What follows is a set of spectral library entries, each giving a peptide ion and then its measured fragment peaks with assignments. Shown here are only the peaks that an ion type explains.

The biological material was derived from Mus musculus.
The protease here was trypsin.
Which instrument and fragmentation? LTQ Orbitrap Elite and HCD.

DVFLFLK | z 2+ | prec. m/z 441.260
- m/z 120.081 (I 14) [F immonium]
- m/z 129.102 (I 8) [y1-H2O]
- m/z 130.086 (I 2) [y1-NH3]
- m/z 147.113 (I 7) [y1]
- m/z 187.108 (I 100) [a2]
- m/z 215.103 (I 15) [b2]
- m/z 233.165 (I 7) [internal FL-CO]
- m/z 260.197 (I 12) [y2]
- m/z 261.160 (I 14) [internal FL]
- m/z 334.213 (I 2) [y5 2+]
- m/z 362.172 (I 2) [b3]
- m/z 407.266 (I 16) [y3]
- m/z 408.228 (I 15) [internal FLF]
- m/z 520.349 (I 13) [y4]
- m/z 667.416 (I 61) [y5]
Match confidence: 99%